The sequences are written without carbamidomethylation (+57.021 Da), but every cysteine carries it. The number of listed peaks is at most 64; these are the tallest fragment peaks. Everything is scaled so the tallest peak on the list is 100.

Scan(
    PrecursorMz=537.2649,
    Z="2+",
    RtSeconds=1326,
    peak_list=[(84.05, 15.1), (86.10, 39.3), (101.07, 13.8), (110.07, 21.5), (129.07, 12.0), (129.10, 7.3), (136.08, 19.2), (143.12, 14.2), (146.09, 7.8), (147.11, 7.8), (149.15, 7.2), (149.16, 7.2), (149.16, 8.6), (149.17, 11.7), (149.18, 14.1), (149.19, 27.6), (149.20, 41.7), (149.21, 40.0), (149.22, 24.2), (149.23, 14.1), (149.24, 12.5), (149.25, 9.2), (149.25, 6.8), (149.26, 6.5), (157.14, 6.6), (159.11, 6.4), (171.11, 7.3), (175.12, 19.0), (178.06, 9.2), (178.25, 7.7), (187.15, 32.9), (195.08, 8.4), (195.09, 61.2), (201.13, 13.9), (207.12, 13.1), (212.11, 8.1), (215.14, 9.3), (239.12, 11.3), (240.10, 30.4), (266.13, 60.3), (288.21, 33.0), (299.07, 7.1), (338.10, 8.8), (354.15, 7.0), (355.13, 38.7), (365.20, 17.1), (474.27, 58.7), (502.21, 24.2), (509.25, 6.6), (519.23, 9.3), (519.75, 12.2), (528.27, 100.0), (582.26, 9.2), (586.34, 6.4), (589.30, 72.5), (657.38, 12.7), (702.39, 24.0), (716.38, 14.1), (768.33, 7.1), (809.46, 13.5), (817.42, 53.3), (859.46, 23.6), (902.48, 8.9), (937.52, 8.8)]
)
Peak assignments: 175.12 [y1 +R], 288.21 [y2 +L], 474.27 [y4 +GE], 589.30 [y5 +D], 702.39 [y6 +L], 817.42 [y7 +D], 239.12 [b2-H2O], 240.10 [b2-NH3], 354.15 [b3-H2O], 355.13 [b3-NH3], 582.26 [b5-H2O], 768.33 [b7-H2O], 101.07 [a1], 528.27 [parent-H2O++], 84.05 [imm(E-H2O)], 86.10 [imm(L/I)]
Leading candidate: QQDLDGELR (99%)
Modifications: none
Calculated mass: 1072.5149 Da
Error: +0.3 ppm
Cleavages seen: 6 of 8
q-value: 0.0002
Observed mass: 1072.515 Da

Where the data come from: Species: Homo sapiens. Sample details: material: cell lysate affinity pull-down; extract: anti-HA pull-down. The digest was prepared with trypsin. The instrument in this experiment was Orbitrap Fusion Lumos; ions were fragmented by HCD.